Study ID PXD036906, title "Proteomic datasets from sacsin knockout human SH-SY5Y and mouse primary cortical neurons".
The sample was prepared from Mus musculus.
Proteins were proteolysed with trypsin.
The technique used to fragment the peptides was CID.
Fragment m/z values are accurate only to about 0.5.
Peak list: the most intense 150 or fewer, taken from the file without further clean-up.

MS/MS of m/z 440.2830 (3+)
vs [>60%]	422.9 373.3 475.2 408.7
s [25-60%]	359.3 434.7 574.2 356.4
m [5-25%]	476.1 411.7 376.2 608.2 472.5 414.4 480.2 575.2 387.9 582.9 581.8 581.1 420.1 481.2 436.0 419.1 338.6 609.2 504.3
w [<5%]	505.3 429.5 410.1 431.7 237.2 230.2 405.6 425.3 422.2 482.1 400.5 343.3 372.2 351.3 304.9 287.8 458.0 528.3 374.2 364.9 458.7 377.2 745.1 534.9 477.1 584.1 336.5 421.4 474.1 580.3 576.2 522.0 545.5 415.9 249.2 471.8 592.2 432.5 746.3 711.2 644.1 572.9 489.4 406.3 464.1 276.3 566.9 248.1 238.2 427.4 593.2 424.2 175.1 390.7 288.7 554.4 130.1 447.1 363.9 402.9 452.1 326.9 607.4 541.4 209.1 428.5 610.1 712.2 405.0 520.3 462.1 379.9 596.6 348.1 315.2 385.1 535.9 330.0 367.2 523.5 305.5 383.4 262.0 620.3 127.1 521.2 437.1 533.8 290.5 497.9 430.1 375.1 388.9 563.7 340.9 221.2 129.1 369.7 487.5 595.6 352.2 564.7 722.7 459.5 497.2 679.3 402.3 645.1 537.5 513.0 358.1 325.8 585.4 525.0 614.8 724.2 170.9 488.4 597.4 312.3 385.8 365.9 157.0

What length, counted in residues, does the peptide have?
7 residues long.

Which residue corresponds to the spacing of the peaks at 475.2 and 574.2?
Gap: 99.0 | Match: valine (V) | Residue mass: 99.1

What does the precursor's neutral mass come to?
1317.827 Da, where the mass equals 3 times (m/z − 1.00728).

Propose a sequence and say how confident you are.
(+229.16)-LHQHVVK(+229.16) - 98%

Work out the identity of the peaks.
y1: 376.2
y2: 475.2
y3: 574.2
y4^2: 356.4
y5^2: 420.1
b2: 480.2
b3: 608.2
b4^2: 373.3
b5^2: 422.9
b6^2: 472.5
y5-17^2 or y5-18^2: 411.7
y1 M+1: 377.2
y2 M+1: 476.1
y3 M+1: 575.2
b3 M+1: 609.2

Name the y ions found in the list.
y1, y2, y3, y4 and y5.

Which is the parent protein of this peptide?
Type 2 phosphatidylinositol 4,5-bisphosphate 4-phosphatase (Pip4p2, Q9CZX7), residues 71 to 77.

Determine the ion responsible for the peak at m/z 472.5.
m/z 472.5 is b6^2: the first 6 residues (LHQHVV), charge 2+.